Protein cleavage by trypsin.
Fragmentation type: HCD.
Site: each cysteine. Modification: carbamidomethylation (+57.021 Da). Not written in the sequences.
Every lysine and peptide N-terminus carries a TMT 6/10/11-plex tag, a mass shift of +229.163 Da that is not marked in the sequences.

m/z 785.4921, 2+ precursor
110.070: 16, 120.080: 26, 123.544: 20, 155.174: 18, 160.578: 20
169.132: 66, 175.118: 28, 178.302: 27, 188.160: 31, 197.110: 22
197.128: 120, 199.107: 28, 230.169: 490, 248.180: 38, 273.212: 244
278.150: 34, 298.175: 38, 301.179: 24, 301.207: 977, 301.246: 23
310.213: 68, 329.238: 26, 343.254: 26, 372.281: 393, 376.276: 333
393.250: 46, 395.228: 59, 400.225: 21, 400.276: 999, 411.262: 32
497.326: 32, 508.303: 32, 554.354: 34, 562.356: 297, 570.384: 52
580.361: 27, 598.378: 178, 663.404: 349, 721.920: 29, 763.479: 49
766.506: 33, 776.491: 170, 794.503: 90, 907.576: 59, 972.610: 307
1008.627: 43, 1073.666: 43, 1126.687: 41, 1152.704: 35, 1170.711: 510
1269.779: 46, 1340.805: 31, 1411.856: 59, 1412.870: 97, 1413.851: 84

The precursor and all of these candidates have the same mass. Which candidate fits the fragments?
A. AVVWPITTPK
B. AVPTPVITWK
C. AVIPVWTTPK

The peptide is AVPTPVITWK (B).

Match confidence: very strong
Ion assignments:
- 169.132: internal-VP-CO
- 197.128: internal-VP
- 199.107: internal-PT
- 230.169: tag ion
- 273.212: a_1
- 298.175: internal-VPT
- 301.207: b_1
- 310.213: internal-PVI
- 372.281: a_2
- 376.276: y_1
- 395.228: internal-VPTP
- 400.276: b_2
- 411.262: internal-TPVI
- 497.326: b_3
- 562.356: y_2
- 570.384: a_4
- 580.361: b_4-H2O
- 598.378: b_4
- 663.404: y_3
- 766.506: a_6
- 776.491: y_4
- 794.503: b_6
- 907.576: b_7
- 972.610: y_6
- 1008.627: b_8
- 1073.666: y_7
- 1152.704: y_8-H2O
- 1170.711: y_8
- 1269.779: y_9